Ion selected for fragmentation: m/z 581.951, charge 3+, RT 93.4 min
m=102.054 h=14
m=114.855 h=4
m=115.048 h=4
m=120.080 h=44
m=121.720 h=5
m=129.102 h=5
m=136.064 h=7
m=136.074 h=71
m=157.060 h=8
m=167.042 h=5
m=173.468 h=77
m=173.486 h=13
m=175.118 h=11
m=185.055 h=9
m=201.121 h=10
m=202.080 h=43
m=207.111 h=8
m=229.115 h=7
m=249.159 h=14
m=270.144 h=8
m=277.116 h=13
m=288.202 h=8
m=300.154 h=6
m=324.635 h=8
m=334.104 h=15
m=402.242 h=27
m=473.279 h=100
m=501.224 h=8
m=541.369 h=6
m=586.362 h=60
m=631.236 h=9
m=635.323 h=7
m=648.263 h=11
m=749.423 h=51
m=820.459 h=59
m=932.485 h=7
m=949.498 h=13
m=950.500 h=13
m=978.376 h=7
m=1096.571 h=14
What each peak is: 175.118 is y1; 288.202 is y2; 402.242 is y3; 473.279 is y4; 586.362 is y5; 749.423 is y6; 820.459 is y7; 949.498 is y8; 1096.571 is y9; 202.080 is b2; 501.224 is b5; 648.263 is b6; 932.485 is y8-NH3; 185.055 is b2-NH3; 631.236 is b6-NH3; 978.376 is b9-NH3; 201.121 is int ID-CO; 229.115 is int ID; 277.116 is int FE; 300.154 is int IDA; 334.104 is int DAM(+15.99); 102.054 is imm E; 120.080 is imm F; 136.074 is imm Y; 950.500 is y8 M+1
Assignment: SNIDAM(+15.99)FEAYIANLR (prob. 99%)
Mods: oxidation on M6 | Elemental formula: C76H118N20O25S | Theoretical neutral mass: 1742.8298 Da | Matched intensity: 78% | Residues the ladder does not order: S1-N2, I3-A5

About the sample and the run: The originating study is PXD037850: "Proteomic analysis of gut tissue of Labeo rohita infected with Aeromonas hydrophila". The sample was sourced from Labeo rohita. The digestion used trypsin. Setup: Orbitrap Fusion, HCD.